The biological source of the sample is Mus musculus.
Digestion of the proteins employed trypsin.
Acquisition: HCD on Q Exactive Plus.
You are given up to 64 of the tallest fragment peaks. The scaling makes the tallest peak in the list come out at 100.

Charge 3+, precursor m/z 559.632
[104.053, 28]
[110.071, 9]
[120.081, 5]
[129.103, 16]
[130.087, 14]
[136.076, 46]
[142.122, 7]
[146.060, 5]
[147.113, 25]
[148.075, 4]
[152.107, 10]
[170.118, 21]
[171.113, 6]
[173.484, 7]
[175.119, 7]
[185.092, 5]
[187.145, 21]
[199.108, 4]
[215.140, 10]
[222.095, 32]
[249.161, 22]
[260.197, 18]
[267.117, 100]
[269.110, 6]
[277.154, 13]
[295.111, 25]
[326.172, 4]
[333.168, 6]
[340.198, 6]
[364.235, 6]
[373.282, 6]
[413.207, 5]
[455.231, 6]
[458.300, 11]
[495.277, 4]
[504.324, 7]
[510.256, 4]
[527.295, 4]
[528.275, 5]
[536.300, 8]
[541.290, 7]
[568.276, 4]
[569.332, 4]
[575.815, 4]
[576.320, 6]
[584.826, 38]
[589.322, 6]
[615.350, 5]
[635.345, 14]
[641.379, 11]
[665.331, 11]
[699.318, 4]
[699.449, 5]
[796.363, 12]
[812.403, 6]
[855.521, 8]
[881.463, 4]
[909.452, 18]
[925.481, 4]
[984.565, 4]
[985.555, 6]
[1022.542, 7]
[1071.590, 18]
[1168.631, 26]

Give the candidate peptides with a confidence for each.
MYLTPSEK(hib)HMLLK (0.90)

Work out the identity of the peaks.
mz,ion
104.053,immonium M
110.071,immonium H
129.103,y1-18
130.087,y1-17
136.076,immonium Y
147.113,y1
171.113,int(TP-28)
185.092,int(PS)
187.145,y3(2+)
199.108,int(TP)
215.140,int(LT)
249.161,int(YL-28)
260.197,y2
267.117,a2
269.110,int(HM)
277.154,int(YL)
295.111,b2
373.282,y3
495.277,int(HMLL)
504.324,y4
527.295,y8-18(2+)
536.300,y8(2+)
568.276,int(SEK(hib)H)
575.815,y9-18(2+)
576.320,y9-17(2+)
584.826,y9(2+)
635.345,y10(2+)
641.379,y5
665.331,int(PSEK(hib)H)
796.363,int(PSEK(hib)HM)
855.521,y6
984.565,y7
1071.590,y8
1168.631,y9

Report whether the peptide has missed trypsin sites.
No, none.